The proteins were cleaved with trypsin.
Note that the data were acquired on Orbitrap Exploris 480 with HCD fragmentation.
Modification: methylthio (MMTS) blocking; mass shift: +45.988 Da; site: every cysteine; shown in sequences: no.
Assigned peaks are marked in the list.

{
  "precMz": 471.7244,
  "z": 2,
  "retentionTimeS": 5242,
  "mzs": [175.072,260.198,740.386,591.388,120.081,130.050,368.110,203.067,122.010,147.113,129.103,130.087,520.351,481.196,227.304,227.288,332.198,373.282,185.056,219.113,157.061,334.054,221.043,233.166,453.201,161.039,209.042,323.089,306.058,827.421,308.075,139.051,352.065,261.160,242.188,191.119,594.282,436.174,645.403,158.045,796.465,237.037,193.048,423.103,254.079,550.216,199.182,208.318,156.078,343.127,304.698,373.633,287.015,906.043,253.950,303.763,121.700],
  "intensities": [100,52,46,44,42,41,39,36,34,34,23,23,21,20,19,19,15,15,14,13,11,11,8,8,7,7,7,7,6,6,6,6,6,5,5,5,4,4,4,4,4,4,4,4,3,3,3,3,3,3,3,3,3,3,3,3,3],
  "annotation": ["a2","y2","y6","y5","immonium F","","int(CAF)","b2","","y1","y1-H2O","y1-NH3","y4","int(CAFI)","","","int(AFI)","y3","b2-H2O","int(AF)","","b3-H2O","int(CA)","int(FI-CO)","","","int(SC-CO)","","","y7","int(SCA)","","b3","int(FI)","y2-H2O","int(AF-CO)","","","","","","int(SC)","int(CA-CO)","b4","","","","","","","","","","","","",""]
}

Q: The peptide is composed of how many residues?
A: A total of 8 residues.

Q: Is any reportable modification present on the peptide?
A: No.

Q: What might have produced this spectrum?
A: DSCAFILK
How sure: near certain

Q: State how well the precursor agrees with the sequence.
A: The theoretical m/z is 471.7248, which gives an error of -0.9 ppm.

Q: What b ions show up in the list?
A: b2, b3 and b4.